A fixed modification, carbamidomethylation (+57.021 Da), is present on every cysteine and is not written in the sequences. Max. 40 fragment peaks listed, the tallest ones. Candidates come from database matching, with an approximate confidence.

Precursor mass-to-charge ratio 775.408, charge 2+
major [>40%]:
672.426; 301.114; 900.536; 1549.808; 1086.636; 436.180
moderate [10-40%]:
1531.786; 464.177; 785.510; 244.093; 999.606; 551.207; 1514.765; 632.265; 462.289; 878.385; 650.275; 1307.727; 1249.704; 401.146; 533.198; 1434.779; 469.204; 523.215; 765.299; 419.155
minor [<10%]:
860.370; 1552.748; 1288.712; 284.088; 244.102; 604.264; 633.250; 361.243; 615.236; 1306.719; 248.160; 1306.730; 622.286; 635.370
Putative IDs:
- DQGYSVDLPLTLTK, very strong, 99%
Modifications: none
Formula: C69H112N16O24
Measured neutral mass: 1548.801 Da
Stretches of unproven order: P9-L10, T13-K14
Peaks accounted for: y6 (672.426); b3 (301.114); y8 (900.536); precursor (1549.808); y10 (1086.636); a4 (436.180); b4 (464.177); y7 (785.510); b2 (244.093); y9 (999.606); b5 (551.207); b6-H2O (632.265); y4 (462.289); b8 (878.385); b6 (650.275); y11 (1249.704); b5-H2O (533.198); y13 (1434.779); a5 (523.215); b7 (765.299); b8-H2O (860.370); y12-H2O (1288.712); b3-NH3 (284.088); b6-NH3 (633.250); y3 (361.243); y2 (248.160); y12 (1306.730)

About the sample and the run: The sample was obtained from Akkermansia muciniphila ATCC BAA-835. Sample conditions: strain: ATCC BAA-835; treatment: monoculture; medium: BHI base medium; material: cell pellet; time: 24 h. Proteins were digested with trypsin. The instrument was timsTOF Pro.